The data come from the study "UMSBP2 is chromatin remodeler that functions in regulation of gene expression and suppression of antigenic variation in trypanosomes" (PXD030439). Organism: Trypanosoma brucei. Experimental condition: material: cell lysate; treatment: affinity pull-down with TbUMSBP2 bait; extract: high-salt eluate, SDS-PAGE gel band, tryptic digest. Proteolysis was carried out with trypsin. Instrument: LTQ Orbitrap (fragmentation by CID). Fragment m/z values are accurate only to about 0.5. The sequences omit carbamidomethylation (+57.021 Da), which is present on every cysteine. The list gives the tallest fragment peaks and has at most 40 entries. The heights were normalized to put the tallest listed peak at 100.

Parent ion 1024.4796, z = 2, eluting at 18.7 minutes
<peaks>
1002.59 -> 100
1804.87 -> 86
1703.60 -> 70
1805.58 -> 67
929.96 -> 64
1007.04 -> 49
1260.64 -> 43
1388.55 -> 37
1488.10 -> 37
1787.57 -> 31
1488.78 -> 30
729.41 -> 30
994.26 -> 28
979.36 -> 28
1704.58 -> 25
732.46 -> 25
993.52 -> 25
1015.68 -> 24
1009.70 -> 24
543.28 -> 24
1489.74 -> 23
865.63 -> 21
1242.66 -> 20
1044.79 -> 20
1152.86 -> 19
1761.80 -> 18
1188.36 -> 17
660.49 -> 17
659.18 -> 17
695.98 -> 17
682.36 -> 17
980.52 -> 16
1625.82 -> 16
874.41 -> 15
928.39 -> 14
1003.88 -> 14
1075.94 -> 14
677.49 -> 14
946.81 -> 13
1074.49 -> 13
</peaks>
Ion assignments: 1804.87 b17; 1703.60 b16; 1260.64 y11; 1388.55 b13; 1704.58 b16 isotope; 1015.68 precursor-H2O++; 543.28 y5-H2O; 865.63 y16-H2O++; 1242.66 y11-H2O or b12-NH3; 660.49 y6; 659.18 b7; 874.41 y16++; 1074.49 y9
Proposed peptide: TAQSAEAEGEREEVSETPK
Posterior probability: 90%
Calculated monoisotopic mass: 2046.9342 Da; Share of listed intensity explained: 35%; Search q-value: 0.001; Source protein: Nucleolar protein 56 (Tb08.10J17.600, Q580Z5); Protein positions: 452-470; Taxon: Trypanosoma brucei; Precursor neutral mass: 2046.945 Da; Stretches of unproven order: T1-Q3, S4-A7, G9-E10, R11-E13, V14-E16, P18-K19